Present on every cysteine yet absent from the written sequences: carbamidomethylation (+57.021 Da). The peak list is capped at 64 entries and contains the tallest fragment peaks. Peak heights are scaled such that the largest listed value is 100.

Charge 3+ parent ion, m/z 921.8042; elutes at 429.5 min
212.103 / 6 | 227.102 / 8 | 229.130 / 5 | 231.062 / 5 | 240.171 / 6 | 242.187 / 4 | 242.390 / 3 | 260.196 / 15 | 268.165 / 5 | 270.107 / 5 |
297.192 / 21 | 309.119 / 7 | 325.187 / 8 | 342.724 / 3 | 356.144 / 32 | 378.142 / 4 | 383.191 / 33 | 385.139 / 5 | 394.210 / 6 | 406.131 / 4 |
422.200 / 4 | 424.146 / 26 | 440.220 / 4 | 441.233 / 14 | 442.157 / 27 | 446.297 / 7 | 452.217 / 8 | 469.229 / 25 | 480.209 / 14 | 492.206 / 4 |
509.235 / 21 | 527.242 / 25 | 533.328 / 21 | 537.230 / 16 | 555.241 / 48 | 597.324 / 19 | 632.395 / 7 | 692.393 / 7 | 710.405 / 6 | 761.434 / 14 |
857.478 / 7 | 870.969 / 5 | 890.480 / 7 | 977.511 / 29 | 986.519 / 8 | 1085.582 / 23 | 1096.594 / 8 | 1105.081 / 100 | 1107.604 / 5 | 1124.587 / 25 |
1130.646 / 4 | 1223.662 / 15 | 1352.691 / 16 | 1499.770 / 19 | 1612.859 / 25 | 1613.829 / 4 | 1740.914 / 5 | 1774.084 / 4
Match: DDGPGIPEEIKLFEVFSEEVSSVLK (0.99)
Modifications: none
Formula: C125H195N27O43
Precursor error: +0.2 ppm
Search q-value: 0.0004
Neutral mass: 2762.391 Da
Peak identities:
212.103 / 6 internal-GPG | 227.102 / 8 internal-PE | 229.130 / 5 ? | 231.062 / 5 b2 | 240.171 / 6 ? | 242.187 / 4 y2-H2O | 242.390 / 3 ? | 260.196 / 15 y2 | 268.165 / 5 internal-PGI | 270.107 / 5 internal-DGP |
297.192 / 21 ? | 309.119 / 7 ? | 325.187 / 8 internal-GPGI | 342.724 / 3 ? | 356.144 / 32 internal-PEE | 378.142 / 4 ? | 383.191 / 33 ? | 385.139 / 5 b4 | 394.210 / 6 ? | 406.131 / 4 ? |
422.200 / 4 ? | 424.146 / 26 b5-H2O | 440.220 / 4 ? | 441.233 / 14 ? | 442.157 / 27 b5 | 446.297 / 7 y4 | 452.217 / 8 ? | 469.229 / 25 internal-IPEE | 480.209 / 14 ? | 492.206 / 4 ? |
509.235 / 21 ? | 527.242 / 25 a6 | 533.328 / 21 y5 | 537.230 / 16 b6-H2O | 555.241 / 48 b6 | 597.324 / 19 internal-PEEIK | 632.395 / 7 y6 | 692.393 / 7 ? | 710.405 / 6 internal-PEEIKL | 761.434 / 14 y7 |
857.478 / 7 ? | 870.969 / 5 y15++ | 890.480 / 7 y8 | 977.511 / 29 y9 | 986.519 / 8 ? | 1085.582 / 23 ? | 1096.594 / 8 ? | 1105.081 / 100 y19++ | 1107.604 / 5 ? | 1124.587 / 25 y10 |
1130.646 / 4 ? | 1223.662 / 15 y11 | 1352.691 / 16 y12 | 1499.770 / 19 y13 | 1612.859 / 25 y14 | 1613.829 / 4 ? | 1740.914 / 5 y15 | 1774.084 / 4 ?

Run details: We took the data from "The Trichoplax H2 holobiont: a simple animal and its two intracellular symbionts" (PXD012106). This one is from Trichoplax sp. H2. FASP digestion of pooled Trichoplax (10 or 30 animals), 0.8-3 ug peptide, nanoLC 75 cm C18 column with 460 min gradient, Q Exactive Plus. Sample conditions: material: whole animals. Enzyme: trypsin. Peptides were fragmented with HCD.